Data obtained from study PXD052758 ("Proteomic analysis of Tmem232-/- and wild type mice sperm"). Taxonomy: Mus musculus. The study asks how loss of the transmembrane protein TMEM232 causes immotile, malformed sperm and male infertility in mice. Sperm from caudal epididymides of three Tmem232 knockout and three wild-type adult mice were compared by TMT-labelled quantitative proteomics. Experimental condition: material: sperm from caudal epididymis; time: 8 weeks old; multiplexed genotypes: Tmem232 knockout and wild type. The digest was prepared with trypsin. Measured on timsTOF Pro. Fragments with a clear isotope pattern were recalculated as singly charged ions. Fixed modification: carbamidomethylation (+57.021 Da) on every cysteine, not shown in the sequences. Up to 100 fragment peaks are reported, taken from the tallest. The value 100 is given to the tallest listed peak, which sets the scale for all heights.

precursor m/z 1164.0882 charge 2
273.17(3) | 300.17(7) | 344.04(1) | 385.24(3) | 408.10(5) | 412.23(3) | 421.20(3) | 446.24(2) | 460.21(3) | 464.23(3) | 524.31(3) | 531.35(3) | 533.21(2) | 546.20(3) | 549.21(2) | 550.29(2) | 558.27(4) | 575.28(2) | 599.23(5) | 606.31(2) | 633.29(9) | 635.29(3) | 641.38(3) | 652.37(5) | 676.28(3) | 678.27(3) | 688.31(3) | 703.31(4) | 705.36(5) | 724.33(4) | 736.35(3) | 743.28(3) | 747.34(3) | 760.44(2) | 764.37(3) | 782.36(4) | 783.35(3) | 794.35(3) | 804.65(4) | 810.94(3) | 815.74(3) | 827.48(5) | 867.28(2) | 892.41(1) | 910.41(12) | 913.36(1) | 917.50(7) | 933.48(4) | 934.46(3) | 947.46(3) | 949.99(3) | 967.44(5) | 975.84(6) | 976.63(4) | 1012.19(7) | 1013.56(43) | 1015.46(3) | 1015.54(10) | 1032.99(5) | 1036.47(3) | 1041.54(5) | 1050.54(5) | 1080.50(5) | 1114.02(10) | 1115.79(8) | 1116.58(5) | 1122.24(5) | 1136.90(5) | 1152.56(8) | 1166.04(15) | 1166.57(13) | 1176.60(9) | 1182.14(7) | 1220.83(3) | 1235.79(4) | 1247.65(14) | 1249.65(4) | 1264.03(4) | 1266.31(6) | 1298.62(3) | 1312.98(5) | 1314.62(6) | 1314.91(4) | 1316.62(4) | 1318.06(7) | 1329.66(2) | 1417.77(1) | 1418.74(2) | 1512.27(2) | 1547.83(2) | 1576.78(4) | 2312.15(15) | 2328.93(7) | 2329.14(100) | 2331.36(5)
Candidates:
#1 WLYTSMQGIAYPGGICQILR - probable, 90%
Modifications: only the fixed ones | Chemical formula: C106H163N27O28S2 | Theoretical neutral mass: 2326.1602 Da | Intensity explained: 20% | Bonds covered: 7 of 19 | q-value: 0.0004 | Source protein: Disintegrin and metalloproteinase domain-containing protein 7 (Adam7, O35227) | Organism: Mus musculus
Explained peaks:
  300.17 b2
  633.29 b5-18
  782.36 b6
  892.41 b7-18
  910.41 b7
  967.44 b8
  1013.56 y9
  1080.50 b9
  1176.60 y10
  1247.65 y11
  1314.62 b11
  1417.77 y13